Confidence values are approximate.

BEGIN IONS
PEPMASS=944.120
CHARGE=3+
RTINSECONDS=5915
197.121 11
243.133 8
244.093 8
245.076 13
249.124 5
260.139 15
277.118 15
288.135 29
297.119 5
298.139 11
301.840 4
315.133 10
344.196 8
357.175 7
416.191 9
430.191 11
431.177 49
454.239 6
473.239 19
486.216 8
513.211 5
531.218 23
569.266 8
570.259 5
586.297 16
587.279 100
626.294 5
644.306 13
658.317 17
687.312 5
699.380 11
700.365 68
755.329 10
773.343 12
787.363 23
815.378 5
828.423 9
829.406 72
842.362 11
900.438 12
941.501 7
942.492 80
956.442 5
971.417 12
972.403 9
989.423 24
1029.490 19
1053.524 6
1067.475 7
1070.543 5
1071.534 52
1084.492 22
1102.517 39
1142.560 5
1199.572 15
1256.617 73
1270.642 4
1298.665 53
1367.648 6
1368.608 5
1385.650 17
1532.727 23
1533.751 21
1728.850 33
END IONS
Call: TWQDIESELPVFEGQELEIRPAEN[Deamidated]
Match probability: 95%
Other candidates: -
PTMs: deamidation on N24; Chemical formula: C125H188N30O45; Matched intensity: 80%; Backbone bonds with an ion: 17 of 23; Protein: glycine--tRNA ligase (SMACR_08842, A0A8S8ZGD1); Location: 710-733; Protein's organism: Sordaria macrospora; Residues the ladder does not order: T1-W2, S7-E8, G14-Q15, P21-N24
Interpreted peaks: int IE at 243.133, int QD at 244.093, y2-H2O at 245.076, int FE-CO at 249.124, a2 at 260.139, int FE at 277.118, b2 at 288.135, int EGQ-H2O at 297.119, int PAE at 298.139, int EGQ at 315.133, int PVF at 344.196, int QDI at 357.175, b3 at 416.191, y4 at 431.177, int RPAE at 454.239, int PVFE at 473.239, b4-H2O at 513.211, b4 at 531.218, y5-H2O at 569.266, y5-NH3 at 570.259, y5 at 587.279, b5-H2O at 626.294, b5 at 644.306, int PVFEGQ at 658.317, y6 at 700.365, b6-H2O at 755.329, b6 at 773.343, y7 at 829.406, b7-H2O at 842.362, y8 at 942.492, b8-H2O at 971.417, b8-NH3 at 972.403, b8 at 989.423, y9-H2O at 1053.524, y9 at 1071.534, b9-H2O at 1084.492, b9 at 1102.517, b10 at 1199.572, y11 at 1256.617, y12-H2O at 1367.648, y12 at 1385.650, y13 at 1532.727, y15 at 1728.850

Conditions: The biological material was derived from Sordaria macrospora. Conditions of this sample: strain: R19027 (wild type); genotype: wild type; genome: PRJNA391581; material: mycelium; time: 7 days; medium: BMM liquid medium; method: trypsin digestion, pH 8. The enzyme used for digestion was trypsin.